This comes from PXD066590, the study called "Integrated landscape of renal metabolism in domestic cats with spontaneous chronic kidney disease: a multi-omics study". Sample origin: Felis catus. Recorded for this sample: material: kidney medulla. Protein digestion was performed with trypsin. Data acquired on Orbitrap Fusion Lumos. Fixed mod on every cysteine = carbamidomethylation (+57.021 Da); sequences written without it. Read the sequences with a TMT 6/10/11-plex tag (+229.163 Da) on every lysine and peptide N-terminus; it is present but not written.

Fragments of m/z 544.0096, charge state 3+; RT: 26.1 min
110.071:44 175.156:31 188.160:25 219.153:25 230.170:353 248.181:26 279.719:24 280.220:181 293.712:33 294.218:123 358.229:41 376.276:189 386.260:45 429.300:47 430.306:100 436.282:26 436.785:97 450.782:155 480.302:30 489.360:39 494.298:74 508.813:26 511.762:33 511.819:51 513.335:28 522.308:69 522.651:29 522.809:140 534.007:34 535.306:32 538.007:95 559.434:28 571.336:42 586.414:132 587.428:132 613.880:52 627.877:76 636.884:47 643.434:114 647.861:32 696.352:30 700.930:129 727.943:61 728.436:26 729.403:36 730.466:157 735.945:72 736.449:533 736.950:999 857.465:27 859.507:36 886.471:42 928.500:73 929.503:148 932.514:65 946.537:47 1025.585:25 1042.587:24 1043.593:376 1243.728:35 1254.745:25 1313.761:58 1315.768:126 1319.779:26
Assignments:
* 376.276 = y1
* 489.360 = y2
* 586.414 = y3
* 293.712 = y3++
* 643.434 = y4
* 730.466 = y5
* 859.507 = y6
* 946.537 = y7
* 1043.593 = y8
* 587.428 = b1
* 294.218 = b1++
* 386.260 = b3++
* 450.782 = b4++
* 494.298 = b5++
* 522.809 = b6++
* 571.336 = b7++
* 1254.745 = b8
* 627.877 = b8++
* 1025.585 = y8-H2O
* 559.434 = a1
* 538.007 = parent-H2O+++
* 230.170 = tag ion
Peptide: KPSESGPLK (confidence 99%)
Mods: only the fixed ones
Formula: C65[13C]12H131N14[15N]3O20
Calculated mass: 1629.0070 Da
Matched intensity: 40%
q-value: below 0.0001
Source protein: MICOS complex subunit MIC60 (IMMT, A0ABI7VZU1)
Location: 102-110
Precursor neutral mass: 1629.007 Da